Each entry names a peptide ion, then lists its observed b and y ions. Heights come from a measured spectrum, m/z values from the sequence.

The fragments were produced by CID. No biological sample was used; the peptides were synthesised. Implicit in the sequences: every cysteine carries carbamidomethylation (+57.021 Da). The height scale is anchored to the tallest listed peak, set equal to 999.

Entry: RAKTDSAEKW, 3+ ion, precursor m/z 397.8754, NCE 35
[205.097:212] <y1>
[228.146:37] <b2>
[229.148:37] <b4(2+)>
[286.661:412] <b5(2+)>
[310.656:25] <y5(2+)>
[330.177:50] <b6(2+)>
[333.192:62] <y2>
[356.240:225] <b3>
[365.696:12] <b7(2+)>
[368.169:12] <y6(2+)>
[418.693:12] <y7(2+)>
[430.217:125] <b8(2+)>
[457.288:25] <b4>
[462.235:62] <y3>
[494.265:999] <b9(2+)>
[533.272:75] <y4>
[572.315:50] <b5>
[620.304:225] <y5>
[730.384:37] <b7>
[735.331:25] <y6>
[859.427:112] <b8>

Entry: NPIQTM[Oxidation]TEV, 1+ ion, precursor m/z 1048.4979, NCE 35
[325.187:60] <b3>
[453.246:260] <b4>
[495.212:40] <y4>
[554.293:210] <b5>
[596.260:120] <y5>
[701.329:300] <b6>
[724.318:350] <y6>
[802.376:300] <b7>
[837.402:150] <y7>
[931.419:999] <b8>
[934.455:480] <y8>

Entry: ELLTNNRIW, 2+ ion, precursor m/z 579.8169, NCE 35
[205.097:440] <y1>
[243.134:120] <b2>
[318.181:100] <y2>
[356.218:60] <b3>
[402.212:90] <y6(2+)>
[421.230:90] <b7(2+)>
[457.266:50] <b4>
[458.754:250] <y7(2+)>
[474.282:80] <y3>
[477.772:340] <b8(2+)>
[515.296:40] <y8(2+)>
[571.309:999] <b5>
[588.325:140] <y4>
[685.352:40] <b6>
[702.368:270] <y5>
[803.416:360] <y6>
[841.453:70] <b7>
[916.500:150] <y7>
[954.537:639] <b8>

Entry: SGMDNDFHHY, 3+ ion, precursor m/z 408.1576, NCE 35
[145.061:80] <b2>
[182.081:30] <y1>
[276.101:30] <b3>
[302.137:310] <y4(2+)>
[319.140:20] <y2>
[359.651:50] <y5(2+)>
[391.128:50] <b4>
[416.672:160] <y6(2+)>
[456.199:70] <y3>
[474.186:799] <y7(2+)>
[521.196:90] <b9(2+)>
[539.706:739] <y8(2+)>
[568.217:999] <y9(2+)>
[603.267:40] <y4>
[620.198:60] <b6>
[718.294:10] <y5>
[832.337:20] <y6>
[947.364:10] <y7>

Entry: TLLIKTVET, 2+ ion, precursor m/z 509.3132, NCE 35
[215.139:428] <b2>
[249.108:48] <y2>
[285.205:48] <b5(2+)>
[328.223:214] <b3>
[348.177:24] <y3>
[402.247:119] <y7(2+)>
[441.307:190] <b4>
[449.224:166] <y4>
[449.784:262] <b8(2+)>
[458.789:71] <y8(2+)>
[577.319:238] <y5>
[670.450:71] <b6>
[690.403:380] <y6>
[769.518:95] <b7>
[803.487:999] <y7>
[898.561:285] <b8>

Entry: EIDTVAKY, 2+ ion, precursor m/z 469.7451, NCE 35
[182.081:270] <y1>
[243.134:40] <b2>
[310.176:330] <y2>
[348.682:30] <y6(2+)>
[379.208:80] <b7(2+)>
[381.213:999] <y3>
[405.224:20] <y7(2+)>
[480.282:310] <y4>
[558.277:30] <b5>
[581.329:110] <y5>
[629.314:30] <b6>
[696.356:220] <y6>
[757.409:90] <b7>
[809.440:10] <y7>

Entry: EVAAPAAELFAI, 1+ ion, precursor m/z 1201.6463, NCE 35
[592.334:30] <y5>
[610.320:40] <b7>
[739.362:70] <b8>
[831.461:390] <y8>
[852.446:270] <b9>
[902.498:180] <y9>
[973.535:60] <y10>
[999.515:889] <b10>
[1070.552:999] <b11>

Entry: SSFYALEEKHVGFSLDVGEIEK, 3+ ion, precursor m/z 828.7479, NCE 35
[259.645:26] <y4(2+)>
[276.155:51] <y2>
[288.155:26] <y5(2+)>
[322.140:64] <b3>
[337.690:13] <y6(2+)>
[389.239:90] <y3>
[395.203:51] <y7(2+)>
[451.745:38] <y8(2+)>
[485.203:102] <b4>
[495.261:38] <y9(2+)>
[518.282:64] <y4>
[528.256:90] <b9(2+)>
[556.240:166] <b5>
[568.795:77] <y10(2+)>
[575.304:205] <y5>
[596.785:218] <b10(2+)>
[597.306:141] <y11(2+)>
[646.840:474] <y12(2+)>
[669.324:154] <b6>
[674.372:589] <y6>
[715.370:423] <y13(2+)>
[748.364:256] <b13(2+)>
[779.417:666] <y14(2+)>
[789.399:525] <y7>
[791.880:410] <b14(2+)>
[798.367:525] <b7>
[843.938:179] <y15(2+)>
[848.422:102] <b15(2+)>
[902.483:307] <y8>
[905.936:423] <b16(2+)>
[908.460:487] <y16(2+)>
[927.409:218] <b8>
[955.470:243] <b17(2+)>
[965.002:999] <y17(2+)>
[983.981:166] <b18(2+)>
[989.515:435] <y9>
[1000.520:973] <y18(2+)>
[1048.502:346] <b19(2+)>
[1055.504:166] <b9>
[1082.052:807] <y19(2+)>
[1105.044:192] <b20(2+)>
[1136.583:218] <y10>
[1155.586:359] <y20(2+)>
[1169.566:359] <b21(2+)>
[1192.563:64] <b10>
[1193.605:884] <y11>
[1199.102:51] <y21(2+)>
[1291.632:64] <b11>
[1292.673:192] <y12>
[1348.653:38] <b12>
[1429.732:77] <y13>

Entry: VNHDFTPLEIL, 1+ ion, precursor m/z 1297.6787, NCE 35
[466.204:30] <b4>
[584.365:70] <y5>
[613.273:70] <b5>
[685.413:40] <y6>
[714.321:420] <b6>
[832.482:20] <y7>
[924.457:90] <b8>
[1053.500:519] <b9>
[1084.567:210] <y9>
[1166.584:999] <b10>
[1198.610:20] <y10>